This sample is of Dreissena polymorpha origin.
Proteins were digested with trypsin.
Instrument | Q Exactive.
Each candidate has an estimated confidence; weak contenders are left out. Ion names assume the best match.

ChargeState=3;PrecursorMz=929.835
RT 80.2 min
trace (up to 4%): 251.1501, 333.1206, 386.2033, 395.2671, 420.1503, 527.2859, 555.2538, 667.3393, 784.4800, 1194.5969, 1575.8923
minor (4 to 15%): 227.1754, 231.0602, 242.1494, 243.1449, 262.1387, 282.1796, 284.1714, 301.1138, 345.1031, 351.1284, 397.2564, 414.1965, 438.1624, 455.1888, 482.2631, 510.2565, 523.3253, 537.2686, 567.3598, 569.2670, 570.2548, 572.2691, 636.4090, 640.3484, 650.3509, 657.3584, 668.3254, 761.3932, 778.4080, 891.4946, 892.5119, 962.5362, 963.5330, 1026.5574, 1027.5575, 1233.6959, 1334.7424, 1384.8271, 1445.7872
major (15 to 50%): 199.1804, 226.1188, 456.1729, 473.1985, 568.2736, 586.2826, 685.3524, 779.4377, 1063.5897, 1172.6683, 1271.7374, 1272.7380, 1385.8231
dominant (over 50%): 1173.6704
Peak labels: y2 +HK at 284.1714; y3 +L at 397.2564; y5 +AV at 567.3598; y7 +PD at 779.4377; y10 +GNL at 1063.5897; y12 +GI at 1233.6959; y13 +T at 1334.7424; y15 +LQ at 1575.8923; b2 +LI at 227.1754; b5 +ADN at 527.2859; y14-17 at 1445.7872; b5-17 at 510.2565; b12-18 at 1194.5969; a2 at 199.1804; ADN internal at 301.1138; IADN internal at 414.1965
Shortlist:
* LIADNLVEDGATLQTGIGNLPDAVLHK (0.90)
Modified residues: none | Formula: C122H203N33O41 | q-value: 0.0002 | Source protein: Acetyl-CoA hydrolase (DPMN_118906, A0A9D4JRH9) | Organism: Dreissena polymorpha | Precursor neutral mass: 2786.483 Da